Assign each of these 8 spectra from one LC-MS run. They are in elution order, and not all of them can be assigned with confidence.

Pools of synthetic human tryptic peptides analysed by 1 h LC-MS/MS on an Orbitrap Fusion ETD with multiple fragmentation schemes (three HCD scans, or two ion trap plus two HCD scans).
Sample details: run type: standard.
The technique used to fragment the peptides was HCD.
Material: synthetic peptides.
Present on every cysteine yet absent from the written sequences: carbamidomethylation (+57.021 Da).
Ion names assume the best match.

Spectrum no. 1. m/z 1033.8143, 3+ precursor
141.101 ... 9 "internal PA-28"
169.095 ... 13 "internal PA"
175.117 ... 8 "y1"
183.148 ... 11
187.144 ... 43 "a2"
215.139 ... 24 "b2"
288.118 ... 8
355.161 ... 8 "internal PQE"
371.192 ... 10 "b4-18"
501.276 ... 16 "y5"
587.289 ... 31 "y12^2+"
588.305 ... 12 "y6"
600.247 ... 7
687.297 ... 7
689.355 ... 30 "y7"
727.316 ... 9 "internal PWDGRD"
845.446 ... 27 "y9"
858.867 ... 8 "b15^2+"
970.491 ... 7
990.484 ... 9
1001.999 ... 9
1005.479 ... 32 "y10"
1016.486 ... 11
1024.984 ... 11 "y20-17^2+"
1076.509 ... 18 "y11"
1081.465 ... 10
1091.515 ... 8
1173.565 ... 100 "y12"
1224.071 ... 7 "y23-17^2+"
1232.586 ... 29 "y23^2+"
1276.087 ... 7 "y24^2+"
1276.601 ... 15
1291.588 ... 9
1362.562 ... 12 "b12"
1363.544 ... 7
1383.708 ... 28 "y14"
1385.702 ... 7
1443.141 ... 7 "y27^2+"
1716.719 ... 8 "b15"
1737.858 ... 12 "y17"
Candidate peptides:
1) TLSSCSPWDGRDPQEPLPACGVTSPATGR 90%

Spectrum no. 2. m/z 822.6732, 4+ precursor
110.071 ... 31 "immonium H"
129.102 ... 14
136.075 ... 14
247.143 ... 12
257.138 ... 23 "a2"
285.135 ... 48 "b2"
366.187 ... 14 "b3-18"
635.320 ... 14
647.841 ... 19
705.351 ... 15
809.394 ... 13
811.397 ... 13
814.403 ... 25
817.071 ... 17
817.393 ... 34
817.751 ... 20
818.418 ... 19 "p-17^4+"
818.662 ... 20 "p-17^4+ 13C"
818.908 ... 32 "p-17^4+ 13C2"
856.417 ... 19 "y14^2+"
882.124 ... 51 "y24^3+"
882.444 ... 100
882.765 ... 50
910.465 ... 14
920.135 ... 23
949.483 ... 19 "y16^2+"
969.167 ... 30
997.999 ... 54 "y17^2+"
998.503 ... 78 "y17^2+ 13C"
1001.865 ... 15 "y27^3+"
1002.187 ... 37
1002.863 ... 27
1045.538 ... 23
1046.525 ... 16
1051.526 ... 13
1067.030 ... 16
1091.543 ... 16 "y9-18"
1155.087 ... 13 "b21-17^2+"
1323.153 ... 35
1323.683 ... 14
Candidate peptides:
1) HFVFLPLSSGAHPSVPPRDHFTHPFFASR 60%

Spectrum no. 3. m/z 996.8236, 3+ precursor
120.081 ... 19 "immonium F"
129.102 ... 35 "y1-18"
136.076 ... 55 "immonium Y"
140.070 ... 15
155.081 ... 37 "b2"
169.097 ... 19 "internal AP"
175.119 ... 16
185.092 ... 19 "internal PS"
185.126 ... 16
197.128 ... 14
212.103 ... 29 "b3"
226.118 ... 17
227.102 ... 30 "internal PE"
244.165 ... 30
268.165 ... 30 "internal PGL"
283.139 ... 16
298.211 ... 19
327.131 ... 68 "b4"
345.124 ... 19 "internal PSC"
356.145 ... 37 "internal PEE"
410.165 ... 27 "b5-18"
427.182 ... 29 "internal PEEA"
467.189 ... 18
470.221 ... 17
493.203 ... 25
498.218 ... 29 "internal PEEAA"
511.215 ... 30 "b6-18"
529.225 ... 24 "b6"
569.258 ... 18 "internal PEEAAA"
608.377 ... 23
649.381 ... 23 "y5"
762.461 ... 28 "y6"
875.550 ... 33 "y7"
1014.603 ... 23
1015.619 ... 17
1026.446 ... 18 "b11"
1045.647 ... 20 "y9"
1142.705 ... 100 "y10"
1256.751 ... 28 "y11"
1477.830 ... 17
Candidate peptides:
1) PGGDTTPEEAAAPSCAGYNPGLLLFRAQK 90%

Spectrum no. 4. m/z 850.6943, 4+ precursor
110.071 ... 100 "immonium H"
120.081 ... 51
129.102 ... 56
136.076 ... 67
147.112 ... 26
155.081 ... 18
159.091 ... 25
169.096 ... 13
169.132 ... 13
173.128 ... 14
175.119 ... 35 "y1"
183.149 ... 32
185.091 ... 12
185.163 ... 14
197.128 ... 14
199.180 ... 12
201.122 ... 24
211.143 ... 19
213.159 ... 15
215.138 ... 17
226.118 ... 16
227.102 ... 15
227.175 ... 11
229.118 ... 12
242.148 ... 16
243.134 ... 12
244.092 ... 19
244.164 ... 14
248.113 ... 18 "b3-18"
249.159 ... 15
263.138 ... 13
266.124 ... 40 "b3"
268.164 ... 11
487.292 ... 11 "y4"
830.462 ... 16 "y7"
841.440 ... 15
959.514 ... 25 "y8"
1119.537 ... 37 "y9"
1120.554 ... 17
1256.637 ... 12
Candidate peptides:
1) GAHVEQLQELQTRVLELQAHCETLEAQLR 60%

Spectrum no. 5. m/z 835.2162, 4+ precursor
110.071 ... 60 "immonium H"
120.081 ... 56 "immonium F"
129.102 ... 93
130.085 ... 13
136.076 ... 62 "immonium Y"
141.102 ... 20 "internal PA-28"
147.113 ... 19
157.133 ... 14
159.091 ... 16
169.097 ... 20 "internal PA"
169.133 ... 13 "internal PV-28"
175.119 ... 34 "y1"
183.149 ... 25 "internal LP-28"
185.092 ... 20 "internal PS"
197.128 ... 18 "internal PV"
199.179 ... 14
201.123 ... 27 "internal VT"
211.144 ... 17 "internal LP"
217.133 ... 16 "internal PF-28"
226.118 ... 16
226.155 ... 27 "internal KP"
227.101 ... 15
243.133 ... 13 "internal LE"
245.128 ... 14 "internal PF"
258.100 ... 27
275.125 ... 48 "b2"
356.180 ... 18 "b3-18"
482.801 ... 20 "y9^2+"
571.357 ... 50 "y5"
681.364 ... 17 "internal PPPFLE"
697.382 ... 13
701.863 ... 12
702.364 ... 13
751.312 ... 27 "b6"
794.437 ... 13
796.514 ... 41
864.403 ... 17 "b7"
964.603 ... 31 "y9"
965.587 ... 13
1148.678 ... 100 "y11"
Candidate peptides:
1) HHVDFDLYKKPPPFLELLPSPAPKPVTVR 90%

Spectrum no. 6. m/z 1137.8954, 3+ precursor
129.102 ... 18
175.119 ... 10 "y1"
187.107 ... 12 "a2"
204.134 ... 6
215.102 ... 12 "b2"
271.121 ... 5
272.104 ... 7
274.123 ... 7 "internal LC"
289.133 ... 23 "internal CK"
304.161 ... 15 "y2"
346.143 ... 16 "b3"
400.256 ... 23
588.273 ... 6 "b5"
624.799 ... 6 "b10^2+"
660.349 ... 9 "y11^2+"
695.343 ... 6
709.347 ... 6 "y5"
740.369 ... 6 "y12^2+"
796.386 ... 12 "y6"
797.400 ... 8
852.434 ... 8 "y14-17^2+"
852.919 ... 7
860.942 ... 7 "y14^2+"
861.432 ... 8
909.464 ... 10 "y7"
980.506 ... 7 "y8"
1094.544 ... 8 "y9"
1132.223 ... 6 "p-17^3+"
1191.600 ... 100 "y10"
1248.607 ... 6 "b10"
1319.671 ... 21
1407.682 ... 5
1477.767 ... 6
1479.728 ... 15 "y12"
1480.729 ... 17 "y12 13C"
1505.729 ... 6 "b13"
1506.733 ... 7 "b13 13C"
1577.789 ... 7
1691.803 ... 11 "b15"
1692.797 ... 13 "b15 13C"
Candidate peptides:
1) DVMLENYRNLASVADQLCKPNALSYLEER 99%

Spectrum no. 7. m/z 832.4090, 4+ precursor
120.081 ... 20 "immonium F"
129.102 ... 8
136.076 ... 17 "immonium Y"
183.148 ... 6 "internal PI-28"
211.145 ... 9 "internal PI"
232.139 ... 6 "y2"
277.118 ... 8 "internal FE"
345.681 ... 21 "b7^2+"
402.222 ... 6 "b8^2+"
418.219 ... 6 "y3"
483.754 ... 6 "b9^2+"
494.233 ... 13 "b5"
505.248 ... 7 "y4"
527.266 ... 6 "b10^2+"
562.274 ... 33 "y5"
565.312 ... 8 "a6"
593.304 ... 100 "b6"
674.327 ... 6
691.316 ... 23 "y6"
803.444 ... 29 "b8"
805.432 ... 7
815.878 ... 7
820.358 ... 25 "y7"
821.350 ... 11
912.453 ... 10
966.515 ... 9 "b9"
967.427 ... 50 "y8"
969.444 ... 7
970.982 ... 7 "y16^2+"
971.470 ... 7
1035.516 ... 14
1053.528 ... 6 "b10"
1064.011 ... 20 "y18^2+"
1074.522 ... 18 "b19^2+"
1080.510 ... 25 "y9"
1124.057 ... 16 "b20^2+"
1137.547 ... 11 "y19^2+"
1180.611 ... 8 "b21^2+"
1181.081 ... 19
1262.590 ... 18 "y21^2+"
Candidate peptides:
1) HGADLVPIYSFGENEVYKQVIFEEGSWGR 99%

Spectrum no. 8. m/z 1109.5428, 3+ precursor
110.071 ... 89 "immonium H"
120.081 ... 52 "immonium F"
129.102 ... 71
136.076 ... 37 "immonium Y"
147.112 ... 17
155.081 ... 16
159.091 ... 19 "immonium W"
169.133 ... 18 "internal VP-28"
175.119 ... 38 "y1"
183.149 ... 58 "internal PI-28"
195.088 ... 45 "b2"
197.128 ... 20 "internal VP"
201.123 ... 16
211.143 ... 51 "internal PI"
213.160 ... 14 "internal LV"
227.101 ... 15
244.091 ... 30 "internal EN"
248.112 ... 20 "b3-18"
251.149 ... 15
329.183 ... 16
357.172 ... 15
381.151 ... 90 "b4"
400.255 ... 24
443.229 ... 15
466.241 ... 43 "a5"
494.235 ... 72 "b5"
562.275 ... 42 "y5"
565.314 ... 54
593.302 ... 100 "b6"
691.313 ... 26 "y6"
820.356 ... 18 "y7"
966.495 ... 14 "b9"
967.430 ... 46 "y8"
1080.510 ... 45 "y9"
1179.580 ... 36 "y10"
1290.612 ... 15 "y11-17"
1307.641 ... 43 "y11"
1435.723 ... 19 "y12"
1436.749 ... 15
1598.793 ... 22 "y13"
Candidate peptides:
1) HGADLVPIYSFGENEVYKQVIFEEGSWGR 99%